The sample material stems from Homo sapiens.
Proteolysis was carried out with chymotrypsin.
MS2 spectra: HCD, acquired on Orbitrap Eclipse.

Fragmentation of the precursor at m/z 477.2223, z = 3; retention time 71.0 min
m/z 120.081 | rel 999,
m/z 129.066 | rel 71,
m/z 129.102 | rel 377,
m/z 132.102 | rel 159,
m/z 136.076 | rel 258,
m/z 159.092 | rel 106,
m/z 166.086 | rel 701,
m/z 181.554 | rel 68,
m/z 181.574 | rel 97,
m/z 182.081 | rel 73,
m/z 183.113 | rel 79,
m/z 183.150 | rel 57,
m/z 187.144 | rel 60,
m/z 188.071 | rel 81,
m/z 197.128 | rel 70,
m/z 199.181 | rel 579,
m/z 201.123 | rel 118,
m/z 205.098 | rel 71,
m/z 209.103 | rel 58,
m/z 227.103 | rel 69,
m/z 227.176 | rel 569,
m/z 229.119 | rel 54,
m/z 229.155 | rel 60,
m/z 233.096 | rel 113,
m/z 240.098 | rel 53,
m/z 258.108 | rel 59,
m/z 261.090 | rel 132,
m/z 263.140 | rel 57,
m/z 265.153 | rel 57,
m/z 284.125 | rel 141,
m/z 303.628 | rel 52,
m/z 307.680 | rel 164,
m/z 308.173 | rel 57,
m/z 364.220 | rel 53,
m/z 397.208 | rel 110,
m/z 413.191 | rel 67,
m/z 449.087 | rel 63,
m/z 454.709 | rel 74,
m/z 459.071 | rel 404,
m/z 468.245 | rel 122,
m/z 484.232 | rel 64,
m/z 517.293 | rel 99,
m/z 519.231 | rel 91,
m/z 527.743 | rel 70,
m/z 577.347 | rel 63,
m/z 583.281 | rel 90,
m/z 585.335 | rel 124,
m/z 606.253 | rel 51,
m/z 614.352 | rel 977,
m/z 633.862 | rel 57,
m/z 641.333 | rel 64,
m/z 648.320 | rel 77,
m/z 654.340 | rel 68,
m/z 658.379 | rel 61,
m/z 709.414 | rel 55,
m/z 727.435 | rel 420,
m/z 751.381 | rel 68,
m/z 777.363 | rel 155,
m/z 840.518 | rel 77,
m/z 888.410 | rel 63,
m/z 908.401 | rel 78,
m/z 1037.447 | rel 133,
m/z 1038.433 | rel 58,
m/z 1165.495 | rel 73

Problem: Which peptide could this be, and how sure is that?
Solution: KKMEMEMEQVF (very high, 99%)

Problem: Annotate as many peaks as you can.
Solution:
166.086	y1
265.153	y2
129.102	b2^2+
648.320	b5
777.363	b6
908.401	b7
454.709	b7^2+
1037.447	b8
519.231	b8^2+
1165.495	b9
120.081	imm(F)

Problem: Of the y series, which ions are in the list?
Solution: y1 and y2.

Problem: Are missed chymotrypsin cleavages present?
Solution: Zero missed sites.